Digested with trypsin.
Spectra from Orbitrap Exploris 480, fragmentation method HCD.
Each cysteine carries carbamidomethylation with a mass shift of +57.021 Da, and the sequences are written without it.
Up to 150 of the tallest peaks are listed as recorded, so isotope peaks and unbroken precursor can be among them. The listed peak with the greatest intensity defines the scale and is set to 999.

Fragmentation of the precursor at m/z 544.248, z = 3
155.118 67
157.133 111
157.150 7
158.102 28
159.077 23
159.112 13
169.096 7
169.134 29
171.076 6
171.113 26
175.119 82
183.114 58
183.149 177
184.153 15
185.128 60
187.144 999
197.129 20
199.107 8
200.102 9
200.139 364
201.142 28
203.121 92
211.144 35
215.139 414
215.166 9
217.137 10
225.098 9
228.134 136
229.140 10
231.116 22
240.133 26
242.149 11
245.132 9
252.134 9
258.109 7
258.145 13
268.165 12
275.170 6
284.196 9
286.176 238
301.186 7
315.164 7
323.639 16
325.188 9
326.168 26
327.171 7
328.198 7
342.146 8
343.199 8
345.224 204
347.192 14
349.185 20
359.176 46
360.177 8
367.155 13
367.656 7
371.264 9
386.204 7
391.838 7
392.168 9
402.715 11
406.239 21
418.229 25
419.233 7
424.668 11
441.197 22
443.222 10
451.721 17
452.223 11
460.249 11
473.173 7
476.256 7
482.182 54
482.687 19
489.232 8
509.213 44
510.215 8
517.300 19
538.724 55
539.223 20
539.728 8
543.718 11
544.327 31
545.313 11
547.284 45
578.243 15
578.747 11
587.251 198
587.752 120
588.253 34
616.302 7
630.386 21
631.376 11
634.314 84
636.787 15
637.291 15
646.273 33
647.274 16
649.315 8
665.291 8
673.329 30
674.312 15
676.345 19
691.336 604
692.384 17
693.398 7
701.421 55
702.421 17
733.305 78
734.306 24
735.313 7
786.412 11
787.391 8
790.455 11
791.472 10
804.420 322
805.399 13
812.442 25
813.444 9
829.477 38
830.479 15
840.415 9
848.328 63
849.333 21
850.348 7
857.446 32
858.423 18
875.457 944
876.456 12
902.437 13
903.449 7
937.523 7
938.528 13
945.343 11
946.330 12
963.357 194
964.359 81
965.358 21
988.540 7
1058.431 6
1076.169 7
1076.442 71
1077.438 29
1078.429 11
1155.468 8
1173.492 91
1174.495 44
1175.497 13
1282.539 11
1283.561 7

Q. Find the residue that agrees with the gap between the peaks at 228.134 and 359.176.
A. It works out to 131.042, which fits methionine (M) (residue mass 131.040).

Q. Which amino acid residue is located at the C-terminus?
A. Residue: arginine (R).

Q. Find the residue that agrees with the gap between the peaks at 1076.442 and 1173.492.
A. The gap amounts to 97.050; the matching residue is proline (P) at residue mass 97.053.

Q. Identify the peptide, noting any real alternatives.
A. NIMVPIDDSHCSSR
Match probability: 0.99

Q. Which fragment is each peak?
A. y1 (175.119), a2 (200.139), a2+i (201.142), b2 (228.134), b2+i (229.140), y5(2+) (323.639), internal PID (326.168), internal PID+i (327.171), b3-NH3 (342.146), y3 (349.185), b3 (359.176), b3+i (360.177), y6(2+) (367.155), y6(2+)+i (367.656), y7(2+) (424.668), internal PIDD (441.197), y8-H2O(2+) (473.173), y8(2+) (482.182), y8(2+)+i (482.687), y4 (509.213), y4+i (510.215), y9(2+) (538.724), y9(2+)+i (539.223), y9(2+)+2i (539.728), y10-H2O(2+) (578.243), y10-H2O(2+)+i (578.747), y10(2+) (587.251), y10(2+)+i (587.752), y10(2+)+2i (588.253), y11(2+) (636.787), y11(2+)+i (637.291), y5 (646.273), y5+i (647.274), internal PIDDSH (665.291), y6 (733.305), y6+i (734.306), y6+2i (735.313), y7 (848.328), y7+i (849.333), y8-H2O (945.343), y8-NH3 (946.330), y8 (963.357), y8+i (964.359), y8+2i (965.358), y9-H2O (1058.431), y9 (1076.442), y9+i (1077.438), y10 (1173.492), y10+i (1174.495), y10+2i (1175.497)
Further peaks fit a co-eluting peptide: ASVQALVAAEK, 2+, precursor 543.81. Ions: b2 (159.077), b3 (258.145), y3 (347.192), b4 (386.204), y4 (418.229), y5 (517.300), y6 (630.386), y7 (701.421), y8 (829.477)